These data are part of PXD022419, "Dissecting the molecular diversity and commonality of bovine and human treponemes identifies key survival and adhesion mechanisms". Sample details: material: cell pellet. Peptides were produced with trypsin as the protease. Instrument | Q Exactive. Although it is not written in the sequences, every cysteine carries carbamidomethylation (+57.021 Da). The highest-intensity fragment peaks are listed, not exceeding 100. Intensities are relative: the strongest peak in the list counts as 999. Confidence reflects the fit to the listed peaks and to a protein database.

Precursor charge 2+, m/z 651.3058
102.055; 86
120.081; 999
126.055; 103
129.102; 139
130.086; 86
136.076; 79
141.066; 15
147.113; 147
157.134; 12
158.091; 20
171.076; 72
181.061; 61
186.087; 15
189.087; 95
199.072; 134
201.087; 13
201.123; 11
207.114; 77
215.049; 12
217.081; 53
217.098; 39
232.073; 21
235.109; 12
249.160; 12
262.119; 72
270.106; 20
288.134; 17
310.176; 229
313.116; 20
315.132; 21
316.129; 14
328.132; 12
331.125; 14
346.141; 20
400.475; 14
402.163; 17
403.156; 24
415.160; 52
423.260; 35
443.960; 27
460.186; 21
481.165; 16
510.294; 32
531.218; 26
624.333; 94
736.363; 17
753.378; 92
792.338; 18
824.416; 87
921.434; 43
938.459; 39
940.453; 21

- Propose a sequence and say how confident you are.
  - ESFNAENSLYK	very strong, 99%

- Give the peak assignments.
  immonium F = 120.081, y2 = 310.176, y1 = 147.113, y1-H2O = 129.102, b2-H2O = 199.072, a2 = 189.087, y5 = 624.333, y6 = 753.378, y7 = 824.416, a1 = 102.055, y1-NH3 = 130.086, immonium Y = 136.076, SF-CO internal = 207.114, FN internal = 262.119, b2 = 217.081, y8-NH3 = 921.434, y8 = 938.459, SF-H2O internal = 217.098, y3 = 423.260, y4 = 510.294, b5-H2O = 531.218, NAE internal = 315.132, b4-H2O = 460.186, ENS-H2O internal = 313.116, b3-H2O = 346.141, NA-CO internal = 158.091, AENS internal = 402.163, NA internal = 186.087, ENS internal = 331.125, AE internal = 201.087, SF internal = 235.109, SL internal = 201.123

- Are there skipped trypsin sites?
  None present.

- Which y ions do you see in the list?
  y1, y2, y3, y4, y5, y6, y7 and y8.

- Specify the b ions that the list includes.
  b2.